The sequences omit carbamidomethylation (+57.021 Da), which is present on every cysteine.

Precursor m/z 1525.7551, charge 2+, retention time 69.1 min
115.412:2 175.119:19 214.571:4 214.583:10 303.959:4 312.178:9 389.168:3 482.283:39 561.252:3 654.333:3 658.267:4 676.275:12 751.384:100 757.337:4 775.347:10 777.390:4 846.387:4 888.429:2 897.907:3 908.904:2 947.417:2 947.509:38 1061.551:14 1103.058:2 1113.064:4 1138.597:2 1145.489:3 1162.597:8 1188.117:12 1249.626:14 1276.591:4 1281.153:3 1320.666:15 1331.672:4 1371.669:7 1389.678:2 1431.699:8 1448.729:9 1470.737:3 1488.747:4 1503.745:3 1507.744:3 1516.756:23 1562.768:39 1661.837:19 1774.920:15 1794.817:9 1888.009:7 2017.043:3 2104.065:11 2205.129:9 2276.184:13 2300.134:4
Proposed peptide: TSAETADVATSELLVNQASTNPVPGDGLHR
P(correct): 99%
Molecular formula: C127H208N38O49
Calculated mass: 3049.4952 Da
Bonds covered: 24 of 29
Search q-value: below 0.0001
Source protein: Target of EGR1 protein 1 (Toe1, Q9D2E2)
Precursor neutral mass: 3049.496 Da
Stretches of unproven order: T1-S2, A3-E4, P22-V23, G25-D26, G27-L28
Ions assigned: 175.119 y1, 312.178 y2, 482.283 y4, 654.333 y6, 751.384 y7, 947.509 y9, 1061.551 y10, 1162.597 y11, 1249.626 y12, 1320.666 y13, 1448.729 y14, 1562.768 y15, 1661.837 y16, 1774.920 y17, 1888.009 y18, 2017.043 y19, 2104.065 y20, 2205.129 y21, 1103.058 y21^2, 2276.184 y22, 1138.597 y22^2, 1188.117 y23^2, 1281.153 y25^2, 1331.672 y26^2, 1431.699 y28^2, 389.168 b4, 561.252 b6, 676.275 b7, 775.347 b8, 846.387 b9, 1276.591 b13, 1389.678 b14, 1488.747 b15, 2300.134 b23, 658.267 b7-H2O, 757.337 b8-H2O, 1145.489 b12-H2O, 1371.669 b14-H2O, 1470.737 b15-H2O, 1516.756 parent-H2O^2

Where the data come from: Sample: Mus musculus. The sample: strain: mHippoE-2; material: hippocampal cell line lysate; extract: RNA pulldown, streptavidin-agarose, biotin elution. Enzyme used for proteolysis: trypsin. Measured on Q Exactive HF.